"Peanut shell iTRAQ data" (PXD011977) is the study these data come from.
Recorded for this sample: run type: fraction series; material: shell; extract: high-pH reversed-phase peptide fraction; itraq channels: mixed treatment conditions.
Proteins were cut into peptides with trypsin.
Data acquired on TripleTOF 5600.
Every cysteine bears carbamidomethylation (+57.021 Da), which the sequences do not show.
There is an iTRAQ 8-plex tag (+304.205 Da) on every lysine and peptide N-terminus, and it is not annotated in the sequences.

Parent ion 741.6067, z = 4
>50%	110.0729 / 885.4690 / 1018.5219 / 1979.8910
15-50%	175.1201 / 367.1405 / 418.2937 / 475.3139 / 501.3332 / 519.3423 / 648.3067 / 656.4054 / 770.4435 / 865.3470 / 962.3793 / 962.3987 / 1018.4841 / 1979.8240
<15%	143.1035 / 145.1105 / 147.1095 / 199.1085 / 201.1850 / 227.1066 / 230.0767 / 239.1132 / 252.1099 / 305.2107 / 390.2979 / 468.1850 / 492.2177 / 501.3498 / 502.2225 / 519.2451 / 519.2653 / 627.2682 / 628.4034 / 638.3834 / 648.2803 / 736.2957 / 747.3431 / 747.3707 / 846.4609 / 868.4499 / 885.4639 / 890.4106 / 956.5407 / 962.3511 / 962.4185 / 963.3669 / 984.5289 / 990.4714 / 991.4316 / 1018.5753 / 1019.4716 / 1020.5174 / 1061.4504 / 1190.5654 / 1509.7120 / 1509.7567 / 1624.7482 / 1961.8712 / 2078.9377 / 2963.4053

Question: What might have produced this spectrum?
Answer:
  LTHNDVPEEDRYGN[Deamidated]ATVVENTER [probable]

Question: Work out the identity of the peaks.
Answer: 175.1201 (y1), 519.2451 (y4), 648.3067 (y5), 747.3707 (y6), 1018.5219 (y9), 1190.5654 (y11), 1509.7120 (y13), 1624.7482 (y14), 1979.8910 (y17), 2078.9377 (y18), 418.2937 (b1), 519.3423 (b2), 656.4054 (b3), 770.4435 (b4), 885.4690 (b5), 984.5289 (b6), 502.2225 (y4-NH3), 1961.8712 (y17-H2O), 501.3332 (b2-H2O), 638.3834 (b3-H2O), 868.4499 (b5-NH3), 390.2979 (a1), 628.4034 (a3), 956.5407 (a6), 2963.4053 (prec), 230.0767 (int. ND), 239.1132 (int. TH), 252.1099 (int. HN), 468.1850 (int. THND), 492.2177 (int. DRYG), 627.2682 (int. PEEDR), 110.0729 (imm. H), 305.2107 (cleaved tag)